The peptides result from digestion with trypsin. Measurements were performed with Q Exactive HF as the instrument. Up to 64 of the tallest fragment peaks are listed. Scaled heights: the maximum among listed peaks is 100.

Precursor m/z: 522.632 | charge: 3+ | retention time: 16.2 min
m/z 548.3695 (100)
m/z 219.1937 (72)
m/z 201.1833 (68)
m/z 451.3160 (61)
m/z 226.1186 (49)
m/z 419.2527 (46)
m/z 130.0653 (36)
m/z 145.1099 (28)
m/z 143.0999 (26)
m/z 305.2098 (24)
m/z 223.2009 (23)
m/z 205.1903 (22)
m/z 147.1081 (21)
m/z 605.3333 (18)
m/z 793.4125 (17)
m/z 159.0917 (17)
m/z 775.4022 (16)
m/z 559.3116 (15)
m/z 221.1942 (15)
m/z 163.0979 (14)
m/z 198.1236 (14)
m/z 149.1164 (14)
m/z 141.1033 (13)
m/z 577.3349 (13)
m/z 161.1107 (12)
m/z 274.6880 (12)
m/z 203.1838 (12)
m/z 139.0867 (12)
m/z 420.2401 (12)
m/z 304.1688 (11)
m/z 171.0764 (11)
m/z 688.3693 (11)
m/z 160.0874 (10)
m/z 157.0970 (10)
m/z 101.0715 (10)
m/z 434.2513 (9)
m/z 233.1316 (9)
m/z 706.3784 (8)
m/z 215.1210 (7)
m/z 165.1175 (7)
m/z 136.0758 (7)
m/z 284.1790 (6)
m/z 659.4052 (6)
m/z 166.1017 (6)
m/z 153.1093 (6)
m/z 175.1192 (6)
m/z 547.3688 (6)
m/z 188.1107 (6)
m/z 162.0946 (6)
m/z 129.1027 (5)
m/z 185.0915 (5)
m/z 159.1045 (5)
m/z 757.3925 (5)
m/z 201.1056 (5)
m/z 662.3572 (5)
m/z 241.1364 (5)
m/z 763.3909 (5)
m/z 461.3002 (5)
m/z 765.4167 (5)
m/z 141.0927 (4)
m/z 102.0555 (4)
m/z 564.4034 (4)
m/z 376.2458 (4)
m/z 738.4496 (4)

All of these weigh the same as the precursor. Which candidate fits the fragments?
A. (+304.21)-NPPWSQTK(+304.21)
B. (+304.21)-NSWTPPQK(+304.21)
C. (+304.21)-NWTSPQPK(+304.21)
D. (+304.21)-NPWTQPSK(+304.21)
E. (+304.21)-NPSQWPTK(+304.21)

(+304.21)-NWTSPQPK(+304.21), choice C.

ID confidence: 99%
Matched peaks: 101.0715 Imm-Q | 159.0917 Imm-W | 274.6880 y2^2 | 305.2098 tag ion | 419.2527 b1 | 451.3160 y1 | 548.3695 y2 | 577.3349 a2 | 605.3333 b2 | 659.4052 y3-NH3 | 688.3693 b3-H2O | 706.3784 b3 | 765.4167 a4 | 775.4022 b4-H2O | 793.4125 b4